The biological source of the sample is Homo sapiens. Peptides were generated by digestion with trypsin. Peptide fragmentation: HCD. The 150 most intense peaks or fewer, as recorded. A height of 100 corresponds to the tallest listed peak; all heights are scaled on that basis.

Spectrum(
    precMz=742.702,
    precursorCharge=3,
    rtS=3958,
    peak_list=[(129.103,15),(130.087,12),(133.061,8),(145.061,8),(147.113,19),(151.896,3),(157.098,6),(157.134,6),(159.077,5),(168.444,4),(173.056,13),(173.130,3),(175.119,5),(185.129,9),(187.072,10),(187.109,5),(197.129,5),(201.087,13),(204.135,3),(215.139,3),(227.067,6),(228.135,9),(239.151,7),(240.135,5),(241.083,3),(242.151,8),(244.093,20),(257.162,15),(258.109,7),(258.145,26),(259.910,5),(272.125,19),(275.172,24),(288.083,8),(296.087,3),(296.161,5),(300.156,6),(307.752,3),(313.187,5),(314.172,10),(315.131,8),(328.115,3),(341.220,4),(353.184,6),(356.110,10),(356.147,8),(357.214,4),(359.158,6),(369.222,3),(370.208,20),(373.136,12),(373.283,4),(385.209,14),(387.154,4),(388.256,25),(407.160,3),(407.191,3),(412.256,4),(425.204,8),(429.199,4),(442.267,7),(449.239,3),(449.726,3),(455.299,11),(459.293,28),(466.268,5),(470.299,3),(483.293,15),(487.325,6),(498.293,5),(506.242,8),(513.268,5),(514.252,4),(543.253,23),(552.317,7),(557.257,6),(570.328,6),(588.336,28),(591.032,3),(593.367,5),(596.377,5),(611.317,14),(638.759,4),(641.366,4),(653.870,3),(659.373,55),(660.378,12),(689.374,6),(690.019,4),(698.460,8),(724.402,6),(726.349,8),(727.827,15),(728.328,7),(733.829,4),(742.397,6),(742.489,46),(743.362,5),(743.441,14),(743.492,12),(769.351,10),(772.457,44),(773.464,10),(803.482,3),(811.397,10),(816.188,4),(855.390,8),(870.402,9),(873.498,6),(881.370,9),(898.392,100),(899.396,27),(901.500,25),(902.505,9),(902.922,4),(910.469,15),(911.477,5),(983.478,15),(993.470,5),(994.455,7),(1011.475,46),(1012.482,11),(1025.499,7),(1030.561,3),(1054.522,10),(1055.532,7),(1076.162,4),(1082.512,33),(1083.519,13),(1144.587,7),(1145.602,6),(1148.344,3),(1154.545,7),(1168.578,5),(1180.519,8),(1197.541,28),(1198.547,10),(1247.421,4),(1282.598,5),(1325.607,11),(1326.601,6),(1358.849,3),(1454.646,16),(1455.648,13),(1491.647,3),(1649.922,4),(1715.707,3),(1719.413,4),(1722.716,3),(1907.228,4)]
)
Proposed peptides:
- (carb)-EDVRPEEIADQELAEALQK, high
Molecular formula: C93H152N26O37; Theoretical neutral mass: 2225.0812 Da
What each peak is: 129.103: y1-H2O | 130.087: y1-NH3 | 145.061: a1 | 147.113: y1 | 157.134: IA-CO internal | 159.077: AD-CO internal | 173.056: b1 | 185.129: IA internal | 187.072: AD internal | 201.087: AE internal | 242.151: LQ internal | 244.093: DQ internal | 257.162: y2-H2O | 258.109: QE internal | 258.145: y2-NH3 | 272.125: AEA internal | 275.172: y2 | 288.083: b2 | 296.161: EIA-H2O internal | 300.156: IAD internal | 313.187: ALQ internal | 314.172: EIA internal | 315.131: ADQ internal | 356.147: PEE internal | 359.158: a3 | 373.136: DQE internal | 385.209: LAEA internal | 387.154: b3 | 388.256: y3 | 429.199: EIAD internal | 442.267: y4-NH3 | 459.293: y4 | 506.242: b8^2 | 543.253: b4 | 570.328: y5-H2O | 588.336: y5 | 641.366: y6-H2O | 659.373: y6 | 660.378: y6 iso1 | 727.827: b12^2 | 728.328: b12^2 iso1 | 769.351: b6 | 772.457: y7 | 773.464: y7 iso1 | 870.402: a7 | 881.370: b7-NH3 | 898.392: b7 | 899.396: b7 iso1 | 901.500: y8 | 902.505: y8 iso1 | 983.478: a8 | 993.470: b8-H2O | 994.455: b8-NH3 | 1011.475: b8 | 1012.482: b8 iso1 | 1054.522: a9 | 1055.532: a9 iso1 | 1082.512: b9 | 1083.519: b9 iso1 | 1144.587: y10 | 1180.519: b10-NH3 | 1197.541: b10 | 1198.547: b10 iso1 | 1325.607: b11 | 1326.601: b11 iso1 | 1454.646: b12 | 1455.648: b12 iso1